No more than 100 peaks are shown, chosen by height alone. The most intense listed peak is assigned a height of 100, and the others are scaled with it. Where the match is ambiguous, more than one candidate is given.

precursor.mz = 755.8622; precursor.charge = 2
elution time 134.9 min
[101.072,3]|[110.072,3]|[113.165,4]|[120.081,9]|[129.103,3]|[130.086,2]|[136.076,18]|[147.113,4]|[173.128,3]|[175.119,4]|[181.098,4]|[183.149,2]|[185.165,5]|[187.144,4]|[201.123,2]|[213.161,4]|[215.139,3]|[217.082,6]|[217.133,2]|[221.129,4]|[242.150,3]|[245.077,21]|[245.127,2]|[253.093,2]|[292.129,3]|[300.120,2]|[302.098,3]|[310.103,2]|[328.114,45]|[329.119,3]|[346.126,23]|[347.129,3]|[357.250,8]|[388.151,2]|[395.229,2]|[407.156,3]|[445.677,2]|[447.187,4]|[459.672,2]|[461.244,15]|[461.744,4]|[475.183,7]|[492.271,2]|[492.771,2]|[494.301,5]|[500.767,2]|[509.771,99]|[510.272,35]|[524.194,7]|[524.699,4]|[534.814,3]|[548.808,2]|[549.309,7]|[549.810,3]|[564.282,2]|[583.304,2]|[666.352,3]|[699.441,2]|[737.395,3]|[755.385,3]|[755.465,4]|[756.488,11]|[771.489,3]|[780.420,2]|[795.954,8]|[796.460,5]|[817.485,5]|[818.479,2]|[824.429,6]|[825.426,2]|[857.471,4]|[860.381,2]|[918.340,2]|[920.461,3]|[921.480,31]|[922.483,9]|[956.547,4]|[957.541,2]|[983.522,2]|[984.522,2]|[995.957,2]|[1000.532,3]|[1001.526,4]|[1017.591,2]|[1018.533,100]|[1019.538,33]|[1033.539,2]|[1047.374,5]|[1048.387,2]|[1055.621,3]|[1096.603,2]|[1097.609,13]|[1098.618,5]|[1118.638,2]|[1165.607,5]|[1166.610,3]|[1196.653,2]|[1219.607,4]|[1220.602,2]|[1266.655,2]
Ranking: {"DETFPPSASSLGFR": "99%"}
PTMs: none
Theoretical neutral mass: 1509.7100 Da
Precursor error: -0.1 ppm
Matched intensity: 66%
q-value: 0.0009
Stretches of unproven order: D1-E2, S9-F13
Explained peaks: {"120.081": "immonium F", "173.128": "internal-SL-CO", "175.119": "y1", "201.123": "internal-SL", "217.082": "a2", "217.133": "internal-FP-CO", "245.077": "b2", "245.127": "internal-FP", "328.114": "b3-H2O", "329.119": "b3-H2O isotope", "346.126": "b3", "347.129": "b3 isotope", "461.244": "y9++", "461.744": "y9++ isotope", "475.183": "b4-H2O", "500.767": "y10-H2O++", "509.771": "y10++", "510.272": "y10++ isotope", "583.304": "y11++", "666.352": "y6", "737.395": "y7", "824.429": "y8", "825.426": "y8 isotope", "921.480": "y9", "922.483": "y9 isotope", "1000.532": "y10-H2O", "1001.526": "y10-H2O isotope", "1018.533": "y10", "1019.538": "y10 isotope", "1165.607": "y11", "1166.610": "y11 isotope", "1266.655": "y12"}

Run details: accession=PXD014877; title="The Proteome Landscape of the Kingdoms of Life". Sample conditions: organism: Gallus gallus; fraction: high-pH fraction 7. Cleaved with trypsin. Fragmentation: HCD; instrument: Q Exactive.